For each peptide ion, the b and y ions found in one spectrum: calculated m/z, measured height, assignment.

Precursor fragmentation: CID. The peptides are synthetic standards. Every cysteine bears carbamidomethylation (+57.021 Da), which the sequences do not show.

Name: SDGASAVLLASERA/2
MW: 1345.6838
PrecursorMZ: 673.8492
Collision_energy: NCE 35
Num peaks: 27
246.156 50 y2
260.088 20 b3
331.125 30 b4
375.199 110 y3
418.157 20 b5
429.756 10 y8++
462.231 639 y4
465.274 20 y9++
489.194 70 b6
508.790 20 y10++
533.268 549 y5
544.309 30 y11++
572.820 120 y12++
588.262 180 b7
629.325 799 b13++
630.333 999 y13++
646.352 390 y6
701.346 180 b8
759.436 490 y7
814.430 320 b9
858.504 260 y8
885.468 430 b10
929.541 130 y9
972.500 90 b11
1016.573 140 y10
1101.542 30 b12
1144.632 20 y12

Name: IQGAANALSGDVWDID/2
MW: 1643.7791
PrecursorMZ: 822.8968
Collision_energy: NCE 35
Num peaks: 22
247.129 67 y2
299.171 22 b3
362.156 89 y3
370.208 67 b4
441.246 89 b5
548.235 333 y4
555.289 133 b6
626.326 266 b7
647.304 133 y5
739.410 977 b8
762.330 155 y6
883.463 67 b10
906.384 999 y8
998.490 244 b11
1019.468 289 y9
1090.505 111 y10
1097.559 688 b12
1204.548 67 y11
1275.585 44 y12
1283.638 444 b13
1398.665 843 b14
1403.644 22 y14

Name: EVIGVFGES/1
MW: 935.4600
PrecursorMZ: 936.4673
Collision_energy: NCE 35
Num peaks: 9
399.224 60 b4
439.182 130 y4
498.292 270 b5
538.251 30 y5
595.272 160 y6
645.361 290 b6
702.382 150 b7
708.356 390 y7
831.425 999 b8

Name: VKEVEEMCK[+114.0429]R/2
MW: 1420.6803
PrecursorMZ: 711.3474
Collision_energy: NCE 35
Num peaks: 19
228.171 130 b2
357.213 310 b3
357.687 130 b6++
417.257 140 y2
419.189 20 y5++
456.282 140 b4
533.244 30 y7++
577.287 370 y3
585.324 190 b5
597.766 100 y8++
624.292 60 b9++
661.813 739 y9++
837.371 819 y5
845.407 140 b7
966.413 999 y6
1005.438 70 b8
1065.482 709 y7
1194.524 899 y8
1247.576 100 b9

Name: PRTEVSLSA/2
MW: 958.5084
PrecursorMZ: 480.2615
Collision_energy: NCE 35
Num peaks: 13
177.087 360 y2
254.161 30 b2
290.171 50 y3
335.680 20 b6++
377.203 120 y4
392.222 180 b7++
431.735 20 y8++
435.738 999 b8++
583.320 280 b5
670.352 170 b6
706.362 20 y7
783.436 809 b7
870.468 40 b8

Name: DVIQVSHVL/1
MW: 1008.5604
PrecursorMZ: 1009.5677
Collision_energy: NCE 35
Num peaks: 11
368.229 20 y3
455.261 60 y4
456.245 20 b4
554.330 20 y5
555.314 40 b5
642.346 30 b6
682.388 20 y6
779.405 260 b7
795.472 20 y7
878.473 999 b8
894.541 20 y8

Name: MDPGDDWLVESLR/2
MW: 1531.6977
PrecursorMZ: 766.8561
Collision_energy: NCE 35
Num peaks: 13
375.235 20 y3
504.278 40 y4
603.346 30 y5
643.822 999 y11++
701.336 30 y12++
716.430 20 y6
817.282 20 b7
902.509 30 y7
930.366 20 b8
1017.536 20 y8
1029.435 30 b9
1158.477 20 b10
1286.638 20 y11

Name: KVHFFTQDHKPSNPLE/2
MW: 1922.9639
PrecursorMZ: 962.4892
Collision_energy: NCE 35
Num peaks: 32
358.197 155 y3
365.230 59 b3
472.240 59 y4
512.298 83 b4
559.272 24 y5
633.310 12 y11++
634.830 59 b10++
656.325 619 y6
659.366 107 b5
683.357 48 b11++
706.844 12 y12++
726.873 12 b12++
760.414 71 b6
780.378 59 y13++
783.894 333 b13++
784.420 535 y7
832.421 95 b14++
848.908 690 y14++
888.473 690 b7
898.442 500 y15++
921.479 999 y8
1003.500 820 b8
1036.506 107 y9
1140.558 285 b9
1164.564 48 y10
1265.612 226 y11
1268.653 880 b10
1412.680 226 y12
1452.738 71 b12
1559.749 131 y13
1566.781 155 b13
1696.808 12 y14